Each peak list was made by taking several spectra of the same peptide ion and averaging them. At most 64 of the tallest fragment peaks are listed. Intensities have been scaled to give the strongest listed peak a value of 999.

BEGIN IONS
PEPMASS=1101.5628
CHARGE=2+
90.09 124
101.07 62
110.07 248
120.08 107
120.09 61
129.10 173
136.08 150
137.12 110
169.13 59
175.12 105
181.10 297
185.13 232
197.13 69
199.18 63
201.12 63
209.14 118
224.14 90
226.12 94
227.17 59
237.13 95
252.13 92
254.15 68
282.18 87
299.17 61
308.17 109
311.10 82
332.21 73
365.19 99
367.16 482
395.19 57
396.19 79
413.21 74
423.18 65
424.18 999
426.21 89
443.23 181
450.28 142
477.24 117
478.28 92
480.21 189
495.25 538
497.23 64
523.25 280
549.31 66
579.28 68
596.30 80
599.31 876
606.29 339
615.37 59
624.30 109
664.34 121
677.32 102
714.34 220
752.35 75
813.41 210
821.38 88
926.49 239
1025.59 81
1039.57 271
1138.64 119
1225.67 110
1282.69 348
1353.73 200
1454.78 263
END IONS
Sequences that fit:
  M[+57.0215]LGADGVTAGSVLLVDSVNNR[+57.0215] (25%)
  [+57.0215]-MLGADGVTAGSVLLVDSVNNR[+57.0215] (20%)
  MLGADGVTAGSVLLVD[+57.0215]SVNNR[+57.0215] (5%)
  MLGAD[+57.0215]GVTAGSVLLVDSVNNR[+57.0215] (5%)
The site of the modification is ambiguous.
Assignments (best match): nothing assigned

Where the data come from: organism=Escherichia coli. The peptide ions were fragmented by HCD.